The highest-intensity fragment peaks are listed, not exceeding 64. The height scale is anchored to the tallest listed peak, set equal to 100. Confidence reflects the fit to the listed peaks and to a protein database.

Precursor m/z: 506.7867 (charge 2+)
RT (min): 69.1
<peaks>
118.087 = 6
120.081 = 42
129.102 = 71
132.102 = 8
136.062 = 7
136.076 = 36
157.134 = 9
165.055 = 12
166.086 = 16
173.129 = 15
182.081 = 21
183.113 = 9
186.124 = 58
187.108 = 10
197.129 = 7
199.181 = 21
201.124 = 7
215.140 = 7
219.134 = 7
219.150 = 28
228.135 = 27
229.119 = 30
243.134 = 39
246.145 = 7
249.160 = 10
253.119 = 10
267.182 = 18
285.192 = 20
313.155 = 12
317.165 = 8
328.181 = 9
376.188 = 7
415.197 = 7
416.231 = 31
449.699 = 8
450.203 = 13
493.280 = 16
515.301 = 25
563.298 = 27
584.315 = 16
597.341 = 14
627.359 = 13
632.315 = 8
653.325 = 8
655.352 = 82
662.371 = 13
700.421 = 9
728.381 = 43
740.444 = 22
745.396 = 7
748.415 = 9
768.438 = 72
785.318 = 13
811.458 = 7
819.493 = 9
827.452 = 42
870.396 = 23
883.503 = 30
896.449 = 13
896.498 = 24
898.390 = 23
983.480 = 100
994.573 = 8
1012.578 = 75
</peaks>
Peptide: GKVMGKVFF
Confidence: 99%
Modifications: none
Molecular formula: C49H77N11O10S
Calculated monoisotopic mass: 1011.5576 Da
Share of listed intensity explained: 22%
Backbone bonds with an ion: 5 of 8
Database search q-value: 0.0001
Protein's organism: Homo sapiens
Measured neutral mass: 1011.559 Da
Residues the ladder does not order: G1-K2, G5-V7
Assignments:
immonium F 120.081
y1 166.086
b2 186.124
b3-H2O 267.182
b3 285.192
y2 313.155
internal MGK 317.165
b4 416.231
y5 597.341
b7 700.421
y6 728.381
y7 827.452

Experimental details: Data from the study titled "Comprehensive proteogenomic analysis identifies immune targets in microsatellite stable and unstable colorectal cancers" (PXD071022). Organism: Homo sapiens. Sample details: material: primary tumor tissue (colon); clinical group: colorectal adenocarcinoma; extract: HLA class I peptides (W6/32 immunoprecipitation). No protease step here; the peptides were measured undigested. Data acquired on Orbitrap Ascend.